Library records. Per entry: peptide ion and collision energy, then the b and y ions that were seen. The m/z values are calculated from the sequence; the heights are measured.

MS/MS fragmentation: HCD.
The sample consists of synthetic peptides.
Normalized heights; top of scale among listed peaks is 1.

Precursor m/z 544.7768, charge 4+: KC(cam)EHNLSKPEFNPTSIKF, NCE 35
166.086=1.000 y(1);
278.121=0.211 b(4)^2;
289.133=0.053 b(2);
294.181=1.000 y(2);
335.142=0.632 b(5)^2;
346.703=0.684 y(6)^2;
391.684=0.211 b(6)^2;
407.265=0.105 y(3);
418.175=0.105 b(3);
435.200=0.158 b(7)^2;
457.556=0.211 b(11)^3;
494.297=0.263 y(4);
495.570=0.105 b(12)^3;
499.248=0.105 b(8)^2;
547.774=0.053 b(9)^2;
555.234=0.263 b(4);
595.345=0.211 y(5);
612.296=0.158 b(10)^2;
669.277=0.105 b(5);
685.830=0.211 b(11)^2;
692.398=0.421 y(6);
742.851=0.263 b(12)^2;
782.361=0.105 b(6);
869.393=0.105 b(7)

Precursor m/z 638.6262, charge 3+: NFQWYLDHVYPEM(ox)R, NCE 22
262.119=0.190 b(2);
274.628=0.010 y(4)^2;
322.154=0.020 y(2);
390.177=0.120 b(3);
474.224=0.020 y(7)^2;
531.737=0.050 y(8)^2;
548.250=0.120 y(4);
552.749=0.020 b(8)^2;
576.257=0.030 b(4);
588.279=0.110 y(9)^2;
602.283=0.020 b(9)^2;
669.811=0.300 y(10)^2;
683.814=0.020 b(10)^2;
711.313=0.070 y(5);
762.851=0.900 y(11)^2;
810.381=0.020 y(6);
826.880=1.000 y(12)^2;
900.414=0.060 y(13)^2;
1203.558=0.010 b(9)

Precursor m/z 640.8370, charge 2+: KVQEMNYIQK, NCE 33
147.113=0.730 y(1);
228.171=0.216 b(2);
275.171=0.648 y(2);
356.229=0.108 b(3);
388.255=0.324 y(3);
447.213=0.108 b(7)^2;
485.272=0.135 b(4);
551.319=0.189 y(4);
616.312=0.162 b(5);
665.362=0.351 y(5);
730.355=0.567 b(6);
796.402=0.432 y(6);
893.419=1.000 b(7);
925.445=0.432 y(7);
1006.503=0.540 b(8);
1053.503=0.946 y(8);
1134.561=0.162 b(9);
1152.572=0.567 y(9)

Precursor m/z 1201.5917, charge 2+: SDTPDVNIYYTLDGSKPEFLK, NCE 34
147.113=0.090 y(1);
203.066=0.130 b(2);
260.197=0.100 y(2);
304.114=0.210 b(3);
407.265=0.160 y(3);
516.194=0.080 b(5);
536.308=0.060 y(4);
615.262=0.140 b(6);
633.361=1.000 y(5);
729.305=0.140 b(7);
761.456=0.210 y(6);
842.389=0.140 b(8);
905.509=0.640 y(8);
1005.452=0.070 b(9);
1020.536=0.320 y(9);
1050.038=0.100 y(18)^2;
1133.620=0.240 y(10);
1234.668=0.510 y(11);
1397.731=0.520 y(12);
1560.794=0.790 y(13);
1673.879=0.140 y(14);
1787.921=0.190 y(15)

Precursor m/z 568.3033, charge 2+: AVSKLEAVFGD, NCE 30
134.045=0.370 y(1);
171.113=0.200 b(2);
191.066=0.820 y(2);
258.145=0.030 b(3);
338.135=0.810 y(3);
350.205=0.030 b(7)^2;
386.240=0.060 b(4);
399.740=0.040 b(8)^2;
437.203=0.030 y(4);
499.324=0.110 b(5);
508.240=0.030 y(5);
628.366=0.500 b(6);
699.404=0.430 b(7);
750.367=0.070 y(7);
798.472=1.000 b(8);
878.462=0.030 y(8);
945.540=0.190 b(9);
965.494=0.270 y(9);
1002.562=0.020 b(10)

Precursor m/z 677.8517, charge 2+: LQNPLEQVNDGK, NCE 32
147.113=0.040 y(1);
204.134=0.110 y(2);
242.150=0.790 b(2);
319.161=0.050 y(3);
356.193=0.240 b(3);
433.204=0.200 y(4);
453.246=0.030 b(4);
500.259=0.180 y(9)^2;
532.273=0.170 y(5);
557.280=0.090 y(10)^2;
566.330=0.010 b(5);
621.310=0.020 y(11)^2;
660.331=0.260 y(6);
695.372=0.020 b(6);
789.374=0.270 y(7);
902.458=0.120 y(8);
999.511=1.000 y(9);
1113.553=0.650 y(10)

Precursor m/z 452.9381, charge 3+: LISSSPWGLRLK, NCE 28
147.113=0.020 y(1);
227.175=0.130 b(2);
260.197=0.010 y(2);
386.745=0.020 y(6)^2;
416.298=0.030 y(3);
435.271=0.520 y(7)^2;
478.787=0.230 y(8)^2;
522.303=0.070 y(9)^2;
529.382=0.020 y(4);
565.819=1.000 y(10)^2;
586.404=0.150 y(5);
622.362=0.150 y(11)^2;
772.483=0.060 y(6);
869.536=0.120 y(7);
956.568=0.020 y(8)

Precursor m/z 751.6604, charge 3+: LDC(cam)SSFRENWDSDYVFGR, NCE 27
175.119=0.092 y(1);
229.118=0.388 b(2);
232.140=0.071 y(2);
379.209=0.245 y(3);
389.149=0.153 b(3);
422.203=0.031 y(7)^2;
478.277=0.286 y(4);
555.238=0.051 b(9)^2;
641.341=0.418 y(5);
648.277=0.061 b(10)^2;
705.791=0.051 b(11)^2;
749.307=0.041 b(12)^2;
756.367=0.235 y(6);
772.350=0.102 y(12)^2;
806.820=0.041 b(13)^2;
843.400=0.521 y(7);
845.884=0.316 y(13)^2;
866.383=0.061 b(7);
889.400=0.479 y(14)^2;
932.916=0.816 y(15)^2;
958.427=0.459 y(8);
995.425=0.061 b(8);
1012.931=1.000 y(16)^2;
1070.445=0.765 y(17)^2;
1109.468=0.143 b(9);
1144.506=0.112 y(9)

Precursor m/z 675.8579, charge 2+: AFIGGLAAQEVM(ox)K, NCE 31
147.113=0.260 y(1);
219.113=0.860 b(2);
294.148=0.190 y(2);
332.197=0.080 b(3);
389.218=0.060 b(4);
393.217=0.120 y(3);
446.240=0.150 b(5);
510.263=0.030 y(10)^2;
522.259=0.110 y(4);
559.324=0.070 b(6);
566.805=0.100 y(11)^2;
630.361=0.030 b(7);
650.318=0.150 y(5);
701.398=0.050 b(8);
721.355=0.420 y(6);
792.392=0.680 y(7);
905.476=0.130 y(8);
962.498=0.280 y(9);
1019.519=1.000 y(10);
1132.603=0.210 y(11)

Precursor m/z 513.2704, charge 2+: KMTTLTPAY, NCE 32
182.081=1.000 y(1);
253.118=0.190 y(2);
260.143=0.040 b(2);
338.689=0.040 b(6)^2;
350.171=0.800 y(3);
361.190=0.110 b(3);
387.215=0.020 b(7)^2;
451.219=0.140 y(4);
462.238=0.090 b(4);
575.322=0.230 b(5);
676.370=0.710 b(6);
773.423=0.030 b(7);
844.460=0.330 b(8)

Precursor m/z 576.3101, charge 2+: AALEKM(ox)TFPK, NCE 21
143.081=0.110 b(2);
147.113=0.050 y(1);
244.166=1.000 y(2);
256.166=0.170 b(3);
384.210=0.020 y(6)^2;
385.208=0.190 b(4);
391.234=0.120 y(3);
448.731=0.140 y(7)^2;
454.731=0.030 b(8)^2;
492.282=0.050 y(4);
503.257=0.050 b(9)^2;
505.273=0.980 y(8)^2;
513.303=0.060 b(5);
540.792=0.310 y(9)^2;
639.317=0.180 y(5);
660.339=0.030 b(6);
761.386=0.070 b(7);
767.412=0.300 y(6);
896.455=0.280 y(7);
908.455=0.580 b(8);
1005.507=0.020 b(9);
1009.539=0.110 y(8)

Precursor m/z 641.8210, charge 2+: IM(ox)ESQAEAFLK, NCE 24
147.113=0.080 y(1);
260.197=0.090 y(2);
261.127=0.500 b(2);
390.169=0.170 b(3);
407.265=0.090 y(3);
477.201=0.070 b(4);
478.302=0.100 y(4);
585.279=0.540 y(10)^2;
605.260=0.040 b(5);
607.345=0.080 y(5);
676.297=0.030 b(6);
678.382=0.180 y(6);
805.340=0.030 b(7);
806.441=0.130 y(7);
876.377=0.060 b(8);
893.473=0.350 y(8);
1022.515=1.000 y(9);
1136.529=0.030 b(10);
1169.551=0.110 y(10)

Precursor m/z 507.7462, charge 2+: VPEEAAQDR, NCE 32
175.119=0.060 y(1);
197.128=0.060 b(2);
290.146=0.020 y(2);
326.171=0.020 b(3);
418.204=0.040 y(3);
455.214=0.020 b(4);
458.212=1.000 y(8)^2;
489.242=0.100 y(4);
560.279=0.170 y(5);
689.321=0.330 y(6);
818.364=0.360 y(7);
915.417=0.140 y(8)

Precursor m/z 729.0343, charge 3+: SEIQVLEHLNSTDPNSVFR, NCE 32
175.119=0.080 y(1);
217.082=0.630 b(2);
322.187=0.060 y(2);
330.166=0.120 b(3);
360.195=0.110 y(6)^2;
421.256=0.020 y(3);
458.225=0.060 b(4);
508.288=0.060 y(4);
557.293=0.030 b(5);
622.331=0.060 y(5);
693.842=0.170 y(12)^2;
719.383=1.000 y(6);
758.363=0.060 y(13)^2;
814.905=0.120 y(14)^2;
834.410=0.120 y(7);
864.439=0.180 y(15)^2;
928.469=0.120 y(16)^2;
935.458=0.080 y(8);
936.479=0.060 b(8);
985.010=0.110 y(17)^2;
1022.490=0.120 y(9);
1049.563=0.020 b(9);
1136.533=0.230 y(10);
1163.605=0.010 b(10);
1249.617=0.120 y(11);
1250.638=0.130 b(11);
1386.676=0.050 y(12);
1466.712=0.020 b(13);
1515.719=0.020 y(13)